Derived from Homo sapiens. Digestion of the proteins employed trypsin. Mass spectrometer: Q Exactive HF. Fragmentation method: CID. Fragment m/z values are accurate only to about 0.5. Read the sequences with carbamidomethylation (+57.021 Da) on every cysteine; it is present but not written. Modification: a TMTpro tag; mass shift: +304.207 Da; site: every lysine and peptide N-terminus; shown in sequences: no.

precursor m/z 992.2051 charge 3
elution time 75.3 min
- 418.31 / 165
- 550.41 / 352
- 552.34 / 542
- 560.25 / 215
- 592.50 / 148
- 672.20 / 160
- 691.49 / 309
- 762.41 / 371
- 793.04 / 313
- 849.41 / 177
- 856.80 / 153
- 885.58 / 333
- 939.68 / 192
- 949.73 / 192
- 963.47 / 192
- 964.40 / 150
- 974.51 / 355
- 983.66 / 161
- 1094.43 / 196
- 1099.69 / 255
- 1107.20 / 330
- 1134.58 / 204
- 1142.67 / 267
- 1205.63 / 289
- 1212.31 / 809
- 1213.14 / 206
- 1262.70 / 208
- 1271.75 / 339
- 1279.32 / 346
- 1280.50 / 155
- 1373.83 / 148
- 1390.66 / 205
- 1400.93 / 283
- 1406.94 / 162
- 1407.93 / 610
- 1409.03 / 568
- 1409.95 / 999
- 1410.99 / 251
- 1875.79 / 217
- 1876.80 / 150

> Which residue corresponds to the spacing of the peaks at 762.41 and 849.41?
Gap of 87.00 observed, consistent with residue mass 87.03 for serine (S).

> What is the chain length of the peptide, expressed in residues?
25 amino acid residues.

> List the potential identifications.
LSSVASNGGGAGGAGGGAAGDKDTK
P(correct): 0.99

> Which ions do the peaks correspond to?
418.31 = b1, 550.41 = y4^2+, 552.34 = y2, 592.50 = b3, 672.20 = y7^2+, 691.49 = b4, 762.41 = b5, 793.04 = y11^2+, 849.41 = b6, 856.80 = y13^2+, 885.58 = y14^2+, 949.73 = y16^2+, 963.47 = b7, 964.40 = b7 iso1, 1099.69 = y4, 1107.20 = y20^2+, 1134.58 = b10, 1142.67 = y21^2+, 1205.63 = b11, 1212.31 = b23^2+, 1262.70 = b12 or b24^2+, 1271.75 = y6, 1279.32 = y24^2+, 1390.66 = b14, 1875.79 = b21, 1876.80 = b21 iso1

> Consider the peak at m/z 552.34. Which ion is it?
That peak, m/z 552.34, is y2: the last 2 residues (TK), charge 1+.

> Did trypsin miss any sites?
n = 1; after K22.

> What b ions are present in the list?
b1, b3, b4, b5, b6, b7, b10, b11, b14, b21 and b23.